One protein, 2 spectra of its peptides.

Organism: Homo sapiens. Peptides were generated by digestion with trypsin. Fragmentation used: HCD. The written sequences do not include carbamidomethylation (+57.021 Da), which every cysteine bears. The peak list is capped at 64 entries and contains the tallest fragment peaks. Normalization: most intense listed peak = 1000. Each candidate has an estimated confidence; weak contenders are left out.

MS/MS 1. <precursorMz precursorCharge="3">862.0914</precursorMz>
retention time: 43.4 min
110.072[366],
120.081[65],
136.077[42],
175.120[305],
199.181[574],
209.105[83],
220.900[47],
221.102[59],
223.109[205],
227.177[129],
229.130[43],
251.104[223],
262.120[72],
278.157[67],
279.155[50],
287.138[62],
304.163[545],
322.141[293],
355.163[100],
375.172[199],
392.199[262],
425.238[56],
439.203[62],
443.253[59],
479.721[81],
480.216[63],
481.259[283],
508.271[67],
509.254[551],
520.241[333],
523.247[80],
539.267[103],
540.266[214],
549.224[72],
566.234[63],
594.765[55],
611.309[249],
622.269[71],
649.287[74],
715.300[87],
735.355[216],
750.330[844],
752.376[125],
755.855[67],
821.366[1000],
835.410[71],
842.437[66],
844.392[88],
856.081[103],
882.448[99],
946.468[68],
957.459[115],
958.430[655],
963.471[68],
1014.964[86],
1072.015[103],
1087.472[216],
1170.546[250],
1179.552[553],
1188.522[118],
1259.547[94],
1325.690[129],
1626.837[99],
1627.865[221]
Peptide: IISEIN(deam)RLQQEATEHATESEER (90%) / IISEINRLQQ(deam)EATEHATESEER (5%)
The peaks do not settle the modification site.
What each peak is, taking the likeliest candidate: 175.120 is y(1); 304.163 is y(2); 520.241 is y(4); 649.287 is y(5); 750.330 is y(6); 821.366 is y(7); 958.430 is y(8); 479.721 is y(8)^2; 1087.472 is y(9); 1188.522 is y(10); 594.765 is y(10)^2; 1259.547 is y(11); 957.459 is y(16)^2; 1014.964 is y(17)^2; 1179.552 is y(20)^2; 227.177 is b(2); 443.253 is b(4); 1626.837 is b(14); 882.448 is b(15)^2; 287.138 is y(2)-17; 1170.546 is y(20)-18^2; 425.238 is b(4)-18; 199.181 is a(2); 856.081 is precursor-18^3; 209.105 is int HA; 110.072 is imm H

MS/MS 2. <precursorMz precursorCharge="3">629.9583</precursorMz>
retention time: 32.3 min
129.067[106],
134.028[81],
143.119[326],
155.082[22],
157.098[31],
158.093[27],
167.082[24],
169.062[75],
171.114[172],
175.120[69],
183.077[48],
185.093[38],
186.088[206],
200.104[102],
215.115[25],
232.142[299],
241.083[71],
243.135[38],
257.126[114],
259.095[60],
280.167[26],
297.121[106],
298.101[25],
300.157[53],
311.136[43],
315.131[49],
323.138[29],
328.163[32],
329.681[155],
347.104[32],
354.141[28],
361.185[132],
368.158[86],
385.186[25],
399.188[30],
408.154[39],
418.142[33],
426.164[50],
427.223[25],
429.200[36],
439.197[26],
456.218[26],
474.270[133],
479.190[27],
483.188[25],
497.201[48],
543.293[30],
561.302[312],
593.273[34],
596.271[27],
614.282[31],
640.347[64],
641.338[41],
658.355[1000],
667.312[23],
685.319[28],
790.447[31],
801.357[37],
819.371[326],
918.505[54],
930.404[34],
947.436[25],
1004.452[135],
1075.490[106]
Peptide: GLEEGQAQAGQ(deam)CPSLEGR (99%)
What each peak is: 175.120 is y(1); 232.142 is y(2); 361.185 is y(3); 474.270 is y(4); 561.302 is y(5); 658.355 is y(6); 329.681 is y(6)^2; 947.436 is y(8); 1004.452 is y(9); 1075.490 is y(10); 171.114 is b(2); 300.157 is b(3); 429.200 is b(4); 614.282 is b(6); 685.319 is b(7); 158.093 is y(1)-17; 215.115 is y(2)-17; 543.293 is y(5)-18; 640.347 is y(6)-18; 801.357 is y(7)-17; 930.404 is y(8)-17; 593.273 is y(11)-18^2; 596.271 is b(6)-18; 667.312 is b(7)-18; 143.119 is a(2); 129.067 is int AG; 157.098 is int PS-28; 167.082 is int PS-18; 185.093 is int PS; 186.088 is int GQ; 200.104 is int QA; 241.083 is int EE-18; 243.135 is int LE; 257.126 is int GQA; 259.095 is int EE; 297.121 is int EGQ-18; 315.131 is int EGQ; 328.163 is int QAQ; 347.104 is int GQ(deam)C; 385.186 is int GQAQ; 418.142 is int AGQ(deam)C; 427.223 is int PSLE

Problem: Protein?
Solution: EMILIN-1 (EMILIN1, Q9Y6C2).

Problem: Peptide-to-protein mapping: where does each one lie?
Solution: IISEINRLQQEATEHATESEER (685-706), GLEEGQAQAGQCPSLEGR (709-726).

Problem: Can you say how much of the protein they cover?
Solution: Coverage 4% (40/1016 residues).